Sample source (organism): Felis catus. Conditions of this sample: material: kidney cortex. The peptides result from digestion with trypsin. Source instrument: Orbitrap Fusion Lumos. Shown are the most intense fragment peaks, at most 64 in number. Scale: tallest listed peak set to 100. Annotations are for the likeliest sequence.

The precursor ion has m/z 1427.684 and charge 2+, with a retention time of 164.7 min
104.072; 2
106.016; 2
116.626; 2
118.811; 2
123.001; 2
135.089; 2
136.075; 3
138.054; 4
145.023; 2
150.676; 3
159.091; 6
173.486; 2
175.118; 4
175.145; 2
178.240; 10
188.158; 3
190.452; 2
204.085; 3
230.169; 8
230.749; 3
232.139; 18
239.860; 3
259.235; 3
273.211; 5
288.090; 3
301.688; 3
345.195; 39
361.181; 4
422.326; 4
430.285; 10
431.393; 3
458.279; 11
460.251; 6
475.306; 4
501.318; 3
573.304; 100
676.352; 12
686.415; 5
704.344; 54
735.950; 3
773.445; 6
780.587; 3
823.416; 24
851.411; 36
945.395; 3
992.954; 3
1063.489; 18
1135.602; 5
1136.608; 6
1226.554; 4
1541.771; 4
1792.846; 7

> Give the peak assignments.
136.075 imm. Y, 159.091 imm. W, 175.118 y1, 230.169 cleaved tag, 232.139 y2, 345.195 b1, 361.181 y3, 430.285 a2, 458.279 b2, 460.251 y4, 573.304 b3, 676.352 a4, 686.415 y6, 704.344 b4, 773.445 y7, 823.416 a5, 851.411 b5, 1063.489 b7, 1135.602 y10, 1136.608 y10 iso1, 1226.554 b8, 1541.771 y13

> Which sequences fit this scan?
{"[TMT6plex]-DLDMFPDYSYGWFNTSLIVEGR": 0.99}

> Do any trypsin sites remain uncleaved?
Count: 0.